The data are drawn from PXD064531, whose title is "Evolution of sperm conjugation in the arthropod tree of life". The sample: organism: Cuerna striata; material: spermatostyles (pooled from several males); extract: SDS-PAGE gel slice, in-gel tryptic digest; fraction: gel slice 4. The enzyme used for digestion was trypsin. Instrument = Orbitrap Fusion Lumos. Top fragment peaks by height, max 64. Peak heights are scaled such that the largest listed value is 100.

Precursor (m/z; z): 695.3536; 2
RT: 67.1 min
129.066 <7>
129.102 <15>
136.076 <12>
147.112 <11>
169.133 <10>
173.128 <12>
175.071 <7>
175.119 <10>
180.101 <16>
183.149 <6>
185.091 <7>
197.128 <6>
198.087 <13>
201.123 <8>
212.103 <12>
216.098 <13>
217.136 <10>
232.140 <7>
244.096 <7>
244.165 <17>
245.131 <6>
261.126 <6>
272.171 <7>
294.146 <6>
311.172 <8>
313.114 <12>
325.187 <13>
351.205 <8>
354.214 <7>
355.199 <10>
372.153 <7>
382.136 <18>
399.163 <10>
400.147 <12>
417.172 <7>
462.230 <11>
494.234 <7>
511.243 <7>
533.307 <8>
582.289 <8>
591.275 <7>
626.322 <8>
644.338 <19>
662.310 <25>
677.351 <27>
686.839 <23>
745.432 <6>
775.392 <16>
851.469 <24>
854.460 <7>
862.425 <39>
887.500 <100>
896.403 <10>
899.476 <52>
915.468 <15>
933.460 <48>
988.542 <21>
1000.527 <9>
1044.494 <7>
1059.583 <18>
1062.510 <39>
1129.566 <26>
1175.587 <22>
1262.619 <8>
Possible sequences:
#1 AGN[Deamidated]SATPLGTFQPK (almost certain, 98%)
PTMs: deamidation on N3 | Share of listed intensity explained: 29% | Bonds covered: 7 of 13 | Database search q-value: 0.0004 | Measured neutral mass: 1388.693 Da | Order taken from the database: A1-G2, P7-Q12
Identified fragments:
129.066 <7> (b2)
129.102 <15> (y1-H2O)
136.076 <12> (?)
147.112 <11> (y1)
169.133 <10> (?)
173.128 <12> (?)
175.071 <7> (?)
175.119 <10> (?)
180.101 <16> (?)
183.149 <6> (?)
185.091 <7> (?)
197.128 <6> (?)
198.087 <13> (?)
201.123 <8> (?)
212.103 <12> (?)
216.098 <13> (a3)
217.136 <10> (?)
232.140 <7> (?)
244.096 <7> (b3)
244.165 <17> (y2)
245.131 <6> (?)
261.126 <6> (?)
272.171 <7> (?)
294.146 <6> (?)
311.172 <8> (?)
313.114 <12> (b4-H2O)
325.187 <13> (?)
351.205 <8> (?)
354.214 <7> (y3-H2O)
355.199 <10> (y3-NH3)
372.153 <7> (?)
382.136 <18> (?)
399.163 <10> (?)
400.147 <12> (?)
417.172 <7> (?)
462.230 <11> (?)
494.234 <7> (?)
511.243 <7> (?)
533.307 <8> (?)
582.289 <8> (?)
591.275 <7> (?)
626.322 <8> (?)
644.338 <19> (internal-PLGTFQ)
662.310 <25> (?)
677.351 <27> (?)
686.839 <23> (precursor-NH3++)
745.432 <6> (?)
775.392 <16> (?)
851.469 <24> (?)
854.460 <7> (?)
862.425 <39> (?)
887.500 <100> (y8)
896.403 <10> (?)
899.476 <52> (?)
915.468 <15> (?)
933.460 <48> (?)
988.542 <21> (y9)
1000.527 <9> (?)
1044.494 <7> (?)
1059.583 <18> (y10)
1062.510 <39> (?)
1129.566 <26> (?)
1175.587 <22> (?)
1262.619 <8> (?)